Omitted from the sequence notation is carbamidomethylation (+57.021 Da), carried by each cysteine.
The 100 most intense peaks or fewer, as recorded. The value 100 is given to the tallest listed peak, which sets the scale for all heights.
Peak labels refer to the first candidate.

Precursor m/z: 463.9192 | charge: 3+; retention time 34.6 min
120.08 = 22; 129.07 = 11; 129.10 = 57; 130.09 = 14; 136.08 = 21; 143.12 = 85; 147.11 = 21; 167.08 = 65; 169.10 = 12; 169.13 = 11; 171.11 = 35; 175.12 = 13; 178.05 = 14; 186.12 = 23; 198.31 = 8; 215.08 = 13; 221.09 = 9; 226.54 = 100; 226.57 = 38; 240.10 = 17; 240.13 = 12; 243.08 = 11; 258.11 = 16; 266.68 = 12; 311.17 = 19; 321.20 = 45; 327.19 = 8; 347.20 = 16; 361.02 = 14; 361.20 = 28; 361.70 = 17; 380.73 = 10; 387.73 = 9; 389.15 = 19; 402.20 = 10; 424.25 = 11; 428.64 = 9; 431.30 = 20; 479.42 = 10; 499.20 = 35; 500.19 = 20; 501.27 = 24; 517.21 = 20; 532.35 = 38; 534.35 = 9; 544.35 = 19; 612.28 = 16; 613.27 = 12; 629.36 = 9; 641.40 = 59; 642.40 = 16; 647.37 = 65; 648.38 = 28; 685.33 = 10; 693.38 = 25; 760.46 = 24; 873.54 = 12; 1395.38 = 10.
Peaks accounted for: 147.11 (y1) | 431.30 (y4) | 532.35 (y5) | 266.68 (y5++) | 647.37 (y6) | 760.46 (y7) | 380.73 (y7++) | 873.54 (y8) | 389.15 (b3) | 517.21 (b4) | 129.10 (y1-H2O) | 130.09 (y1-NH3) | 629.36 (y6-H2O) | 243.08 (b2-NH3) | 499.20 (b4-H2O) | 500.19 (b4-NH3) | 612.28 (b5-H2O) | 613.27 (b5-NH3) | 402.20 (internal DTGK) | 648.38 (y6 isotope)
Possible sequences: {"QMEQLLDTGKVK": "99%"}
Modified residues: none
Elemental formula: C59H104N16O20S
Calculated mass: 1388.7334 Da
Error: +1.7 ppm
Intensity explained: 34%
Cleavages seen: 7 of 11
Protein match: NADP-dependent oxidoreductase domain-containing protein (FOMPIDRAFT_1126072, S8FK81)
Neutral mass: 1388.736 Da
Order not fixed by the main ion series: Q1-E3, G9-V11

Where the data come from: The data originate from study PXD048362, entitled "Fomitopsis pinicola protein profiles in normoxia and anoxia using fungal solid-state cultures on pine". organism=Fomitopsis pinicola. Proteins were subjected to digestion with trypsin. Spectra from Orbitrap Exploris 480.